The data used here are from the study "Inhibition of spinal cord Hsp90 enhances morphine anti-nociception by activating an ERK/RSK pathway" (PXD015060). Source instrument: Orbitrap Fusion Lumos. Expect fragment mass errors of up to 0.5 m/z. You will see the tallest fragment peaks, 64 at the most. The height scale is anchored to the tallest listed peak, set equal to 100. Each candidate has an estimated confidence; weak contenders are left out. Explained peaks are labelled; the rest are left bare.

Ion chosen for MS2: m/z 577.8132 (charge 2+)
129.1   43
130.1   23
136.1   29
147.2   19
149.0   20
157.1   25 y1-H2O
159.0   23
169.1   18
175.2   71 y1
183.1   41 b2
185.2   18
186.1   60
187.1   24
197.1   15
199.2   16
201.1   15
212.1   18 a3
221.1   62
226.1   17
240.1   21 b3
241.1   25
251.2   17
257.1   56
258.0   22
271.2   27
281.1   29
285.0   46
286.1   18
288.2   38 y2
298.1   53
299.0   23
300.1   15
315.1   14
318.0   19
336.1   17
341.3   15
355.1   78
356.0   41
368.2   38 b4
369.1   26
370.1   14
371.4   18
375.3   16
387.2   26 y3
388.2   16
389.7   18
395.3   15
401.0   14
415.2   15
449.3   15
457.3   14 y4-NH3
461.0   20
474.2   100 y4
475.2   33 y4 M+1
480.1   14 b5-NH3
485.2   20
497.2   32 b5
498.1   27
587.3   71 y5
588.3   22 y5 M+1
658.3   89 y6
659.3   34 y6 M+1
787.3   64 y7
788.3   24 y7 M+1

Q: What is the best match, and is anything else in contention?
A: [Gln->pyro-Glu]-QAGQEALSVLR (99%)

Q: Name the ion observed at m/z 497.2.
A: That's b5 at m/z 497.2, in other words the first 5 residues (QAGQE), charge 1+.

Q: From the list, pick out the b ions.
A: b2, b3, b4 and b5.